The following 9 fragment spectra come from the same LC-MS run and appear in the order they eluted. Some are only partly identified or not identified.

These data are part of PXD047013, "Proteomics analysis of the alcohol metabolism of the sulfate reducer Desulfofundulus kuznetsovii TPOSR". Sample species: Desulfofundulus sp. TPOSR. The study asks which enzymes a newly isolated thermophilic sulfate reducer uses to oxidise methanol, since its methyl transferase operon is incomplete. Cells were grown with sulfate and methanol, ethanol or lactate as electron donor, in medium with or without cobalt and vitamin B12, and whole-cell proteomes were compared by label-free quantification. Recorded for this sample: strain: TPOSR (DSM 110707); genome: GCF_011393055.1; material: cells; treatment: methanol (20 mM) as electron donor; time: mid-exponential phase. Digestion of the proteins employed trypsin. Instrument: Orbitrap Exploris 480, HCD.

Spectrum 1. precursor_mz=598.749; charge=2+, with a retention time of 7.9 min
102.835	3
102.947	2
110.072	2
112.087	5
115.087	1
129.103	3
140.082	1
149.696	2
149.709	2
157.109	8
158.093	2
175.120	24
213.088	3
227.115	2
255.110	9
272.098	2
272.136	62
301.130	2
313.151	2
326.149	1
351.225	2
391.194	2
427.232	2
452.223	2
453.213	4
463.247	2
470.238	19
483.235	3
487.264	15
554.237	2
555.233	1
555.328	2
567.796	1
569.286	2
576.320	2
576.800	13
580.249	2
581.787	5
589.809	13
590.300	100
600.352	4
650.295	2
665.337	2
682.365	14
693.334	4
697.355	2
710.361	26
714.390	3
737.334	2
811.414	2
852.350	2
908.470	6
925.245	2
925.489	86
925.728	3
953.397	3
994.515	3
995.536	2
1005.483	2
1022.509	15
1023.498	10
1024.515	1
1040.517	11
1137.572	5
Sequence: GGETDSMQESR [high]
Matched intensity: 9%
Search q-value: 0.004
Protein match: ATP-dependent protease ATPase subunit HslU (hslU, A0A1M6EY39)
Order taken from the database: G1-E3, M7-Q8, E9-S10
Peak labels: 112.087 [imm R-NH3]; 157.109 [y1-H2O]; 158.093 [y1-NH3]; 175.120 [y1]; 391.194 [y3]; 650.295 [y5]; 737.334 [y6]; 852.350 [y7]; 953.397 [y8]

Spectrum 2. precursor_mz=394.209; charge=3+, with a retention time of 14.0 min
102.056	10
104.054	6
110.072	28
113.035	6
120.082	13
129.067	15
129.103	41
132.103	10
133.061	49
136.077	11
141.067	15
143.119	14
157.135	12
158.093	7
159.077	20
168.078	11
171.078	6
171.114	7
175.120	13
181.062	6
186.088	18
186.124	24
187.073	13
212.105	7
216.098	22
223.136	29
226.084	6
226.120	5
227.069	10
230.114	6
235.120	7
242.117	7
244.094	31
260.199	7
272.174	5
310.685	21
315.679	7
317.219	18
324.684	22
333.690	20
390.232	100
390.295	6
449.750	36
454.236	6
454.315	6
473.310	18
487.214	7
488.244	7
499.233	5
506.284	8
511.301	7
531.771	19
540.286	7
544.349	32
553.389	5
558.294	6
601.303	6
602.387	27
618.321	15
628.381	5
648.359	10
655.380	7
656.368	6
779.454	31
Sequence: TNADPGRISHL [low]
Peak labels: 110.072 [imm H]; 132.103 [y1]; 216.098 [b2]; 390.232 [y7++]; 511.301 [internal PGRIS]; 531.771 [y10-NH3++]; 540.286 [y10++]; 648.359 [internal PGRISH]; 779.454 [y7]

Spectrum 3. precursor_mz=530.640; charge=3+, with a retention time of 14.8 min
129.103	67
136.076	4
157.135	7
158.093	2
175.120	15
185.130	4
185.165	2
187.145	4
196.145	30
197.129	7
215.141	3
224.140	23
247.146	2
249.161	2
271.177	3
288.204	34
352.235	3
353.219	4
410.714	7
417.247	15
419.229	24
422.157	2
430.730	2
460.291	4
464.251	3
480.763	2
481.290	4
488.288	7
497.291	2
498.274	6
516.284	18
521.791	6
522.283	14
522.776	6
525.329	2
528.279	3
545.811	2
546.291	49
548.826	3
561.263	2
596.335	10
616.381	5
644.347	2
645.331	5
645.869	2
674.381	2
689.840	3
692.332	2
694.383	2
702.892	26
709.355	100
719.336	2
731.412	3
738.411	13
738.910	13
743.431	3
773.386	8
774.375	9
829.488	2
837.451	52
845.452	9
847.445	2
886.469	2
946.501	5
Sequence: RPQKELKYEELR as its M+1 isotope [high]
Matched intensity: 46%
Protein match: Dissimilatory sulfite reductase alpha subunit (SAMN02745219_00872, A0A1M6D9M2)
Order taken from the database: R1-L6
Peak labels: 136.076 [imm Y]; 158.093 [y1-NH3]; 175.120 [y1]; 247.146 [b4-NH3++]; 271.177 [y2-NH3]; 288.204 [y2]; 410.714 [y6-NH3++]; 417.247 [y3]; 419.229 [y6++]; 422.157 [internal YEE]; 528.279 [y4-H2O]; 546.291 [y4]; 692.332 [y5-NH3]; 709.355 [y5]; 837.451 [y6]

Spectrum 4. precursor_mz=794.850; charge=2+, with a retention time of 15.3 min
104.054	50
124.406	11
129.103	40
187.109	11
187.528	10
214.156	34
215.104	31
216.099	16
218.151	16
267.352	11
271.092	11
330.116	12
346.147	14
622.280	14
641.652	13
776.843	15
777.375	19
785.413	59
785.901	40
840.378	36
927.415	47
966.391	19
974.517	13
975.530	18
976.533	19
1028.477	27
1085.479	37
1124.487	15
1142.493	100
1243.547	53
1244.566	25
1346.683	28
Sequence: VDMTGGTSGSEDAYAK [high]
Matched intensity: 55%
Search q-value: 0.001
Protein match: NGG1p interacting factor NIF3 (GFC01_16190, A0A6N7IW49)
Order taken from the database: V1-D2, G6-T7, G9-Y14, A15-K16
Peak labels: 104.054 [imm M]; 129.103 [y1-H2O]; 187.109 [a2]; 215.104 [b2]; 216.099 [internal TGG]; 218.151 [y2]; 346.147 [b3]; 622.280 [y13++]; 840.378 [y8]; 927.415 [y9]; 1085.479 [y11]; 1124.487 [y12-H2O]; 1142.493 [y12]; 1243.547 [y13]

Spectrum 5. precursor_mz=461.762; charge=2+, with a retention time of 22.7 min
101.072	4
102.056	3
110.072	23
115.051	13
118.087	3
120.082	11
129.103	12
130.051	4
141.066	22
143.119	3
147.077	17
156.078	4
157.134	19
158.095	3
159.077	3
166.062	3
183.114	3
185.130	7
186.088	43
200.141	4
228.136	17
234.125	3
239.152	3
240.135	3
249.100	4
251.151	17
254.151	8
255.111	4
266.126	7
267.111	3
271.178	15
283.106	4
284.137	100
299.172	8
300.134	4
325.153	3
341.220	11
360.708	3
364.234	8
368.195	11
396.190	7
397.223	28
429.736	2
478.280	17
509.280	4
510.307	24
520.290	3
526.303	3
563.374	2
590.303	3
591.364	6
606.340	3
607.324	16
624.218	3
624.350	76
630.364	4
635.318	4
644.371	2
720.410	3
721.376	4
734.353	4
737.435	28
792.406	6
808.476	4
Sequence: GGALNLIHQ [very high]
Matched intensity: 77%
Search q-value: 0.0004
Protein match: Flagellar biosynthesis protein FlhF (SAMN02745219_01568, A0A1M6FVQ5)
Order taken from the database: none
Peak labels: 101.072 [imm Q]; 110.072 [imm H]; 115.051 [b2]; 130.051 [y1-NH3]; 147.077 [y1]; 157.134 [internal AL-CO]; 158.095 [a3]; 185.130 [internal AL]; 186.088 [b3]; 200.141 [internal LN-CO]; 228.136 [internal LN]; 251.151 [internal IH]; 266.126 [y2-H2O]; 267.111 [y2-NH3]; 271.178 [a4]; 284.137 [y2]; 299.172 [b4]; 341.220 [internal LNL]; 360.708 [y6-NH3++]; 364.234 [internal LIH]; 396.190 [b5-NH3]; 397.223 [y3]; 478.280 [internal NLIH]; 509.280 [b6-NH3]; 510.307 [y4]; 526.303 [b6]; 607.324 [y5-NH3]; 624.350 [y5]; 720.410 [y6-NH3]; 737.435 [y6]; 808.476 [y7]

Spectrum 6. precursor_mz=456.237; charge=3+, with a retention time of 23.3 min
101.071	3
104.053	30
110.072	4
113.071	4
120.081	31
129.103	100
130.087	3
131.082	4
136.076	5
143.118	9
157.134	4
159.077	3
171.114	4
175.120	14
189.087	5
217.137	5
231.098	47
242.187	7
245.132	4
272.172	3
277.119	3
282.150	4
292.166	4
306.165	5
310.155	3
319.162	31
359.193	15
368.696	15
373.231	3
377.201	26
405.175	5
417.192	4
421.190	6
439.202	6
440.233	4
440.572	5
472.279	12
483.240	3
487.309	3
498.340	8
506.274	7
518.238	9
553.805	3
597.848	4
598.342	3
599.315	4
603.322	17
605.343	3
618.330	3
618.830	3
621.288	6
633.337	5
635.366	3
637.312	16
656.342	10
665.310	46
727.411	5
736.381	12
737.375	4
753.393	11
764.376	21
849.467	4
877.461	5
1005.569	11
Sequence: MERTFVMIKPD [very high]
Matched intensity: 42%
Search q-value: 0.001
Protein match: Nucleoside diphosphate kinase (ndk, A0A1M6DXY8)
Order taken from the database: P10-D11
Peak labels: 104.053 [imm M]; 120.081 [imm F]; 231.098 [y2]; 359.193 [y3]; 373.231 [internal MIK]; 417.192 [b3]; 439.202 [b7-H2O++]; 472.279 [y4]; 518.238 [b4]; 553.805 [y9++]; 603.322 [y5]; 618.330 [y10++]; 618.830 [y10++ 13C]; 637.312 [a5]; 665.310 [b5]; 736.381 [a6]; 764.376 [b6]; 849.467 [y7]

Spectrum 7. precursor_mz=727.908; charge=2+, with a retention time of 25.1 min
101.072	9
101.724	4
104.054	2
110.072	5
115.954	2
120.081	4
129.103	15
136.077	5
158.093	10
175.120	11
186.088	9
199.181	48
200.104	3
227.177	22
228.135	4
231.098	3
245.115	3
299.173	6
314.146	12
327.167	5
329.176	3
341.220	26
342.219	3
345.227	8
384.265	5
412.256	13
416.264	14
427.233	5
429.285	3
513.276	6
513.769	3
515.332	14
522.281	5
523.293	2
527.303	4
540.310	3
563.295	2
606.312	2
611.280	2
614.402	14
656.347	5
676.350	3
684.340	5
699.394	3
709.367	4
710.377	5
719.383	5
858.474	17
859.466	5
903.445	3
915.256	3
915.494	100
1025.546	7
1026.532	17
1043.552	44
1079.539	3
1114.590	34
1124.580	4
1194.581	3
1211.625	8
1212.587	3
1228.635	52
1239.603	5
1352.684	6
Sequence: LLNAQGEDVVAGIR [low]; else LINAQGEDVVAGIR [low]
The I/L forms fit the peaks equally well.
Peak labels under the best match: 101.072 [imm Q]; 158.093 [y1-NH3]; 175.120 [y1]; 186.088 [internal NA]; 199.181 [a2]; 200.104 [internal AQ]; 227.177 [b2]; 228.135 [internal LN]; 299.173 [internal LNA]; 314.146 [internal NAQ]; 341.220 [b3]; 345.227 [y3]; 384.265 [a4]; 412.256 [b4]; 416.264 [y4]; 427.233 [internal LNAQ]; 513.276 [y10-H2O++]; 513.769 [y10-NH3++]; 515.332 [y5]; 522.281 [y10++]; 523.293 [b5-NH3]; 606.312 [y12-NH3++]; 614.402 [y6]; 858.474 [y8]; 915.494 [y9]; 1025.546 [y10-H2O]; 1026.532 [y10-NH3]; 1043.552 [y10]; 1114.590 [y11]; 1228.635 [y12]

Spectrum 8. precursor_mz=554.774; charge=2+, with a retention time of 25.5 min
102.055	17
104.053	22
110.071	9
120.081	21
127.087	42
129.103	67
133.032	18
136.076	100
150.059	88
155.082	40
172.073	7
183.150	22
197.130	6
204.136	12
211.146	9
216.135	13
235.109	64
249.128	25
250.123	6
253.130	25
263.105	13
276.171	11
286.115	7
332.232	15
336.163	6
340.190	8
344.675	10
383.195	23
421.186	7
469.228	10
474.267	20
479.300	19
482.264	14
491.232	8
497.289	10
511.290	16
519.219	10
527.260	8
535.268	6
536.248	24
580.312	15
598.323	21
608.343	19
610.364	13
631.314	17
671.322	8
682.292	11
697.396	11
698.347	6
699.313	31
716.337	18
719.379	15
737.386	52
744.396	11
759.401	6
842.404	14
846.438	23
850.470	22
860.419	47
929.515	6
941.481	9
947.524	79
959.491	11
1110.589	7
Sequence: DFSKPVGEVM [very high]
Matched intensity: 31%
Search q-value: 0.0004
Protein match: Inosine-5'-monophosphate dehydrogenase (guaB, A0A1M6CIL3)
Order taken from the database: D1-F2, P5-E8
Peak labels: 102.055 [imm E]; 104.053 [imm M]; 120.081 [imm F]; 150.059 [y1]; 235.109 [a2]; 249.128 [y2]; 263.105 [b2]; 383.195 [internal PVGE]; 482.264 [internal PVGEV]; 631.314 [y6]; 759.401 [y7]; 842.404 [b8-H2O]; 846.438 [y8]; 860.419 [b8]; 941.481 [b9-H2O]; 959.491 [b9]

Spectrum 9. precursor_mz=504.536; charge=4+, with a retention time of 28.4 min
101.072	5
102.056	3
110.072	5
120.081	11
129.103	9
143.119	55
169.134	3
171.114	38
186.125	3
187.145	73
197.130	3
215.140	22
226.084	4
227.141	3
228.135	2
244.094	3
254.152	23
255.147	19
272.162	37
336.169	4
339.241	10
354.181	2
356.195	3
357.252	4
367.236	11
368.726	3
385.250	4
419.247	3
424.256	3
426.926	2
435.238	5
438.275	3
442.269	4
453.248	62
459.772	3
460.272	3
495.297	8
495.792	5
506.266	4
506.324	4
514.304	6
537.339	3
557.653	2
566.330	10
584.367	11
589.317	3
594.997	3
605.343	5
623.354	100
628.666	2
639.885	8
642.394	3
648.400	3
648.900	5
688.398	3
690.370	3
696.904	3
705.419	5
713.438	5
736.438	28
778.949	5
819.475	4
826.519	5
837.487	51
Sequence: TLENFNQGVGKLAKELPR as its M+1 isotope [very high]
Matched intensity: 28%
Protein match: Alkylhydroperoxidase AhpD family core domain-containing protein (SAMN02745219_02381, A0A1M6INU3)
Order taken from the database: T1-L2, G8-V9, G10-K11, L16-R18
Peak labels: 101.072 [imm Q]; 102.056 [imm E]; 120.081 [imm F]; 187.145 [a2]; 197.130 [b2-H2O]; 215.140 [b2]; 255.147 [y2-NH3]; 385.250 [y3]; 442.269 [internal LAKE]; 506.324 [y9++]; 514.304 [y4]; 557.653 [y15+++]; 584.367 [y11++]; 639.885 [y12-NH3++]; 642.394 [y5]; 648.400 [y12++]; 648.900 [y12++ 13C]; 696.904 [y13-NH3++]; 705.419 [y13++]; 713.438 [y6]; 778.949 [y14++]; 826.519 [y7]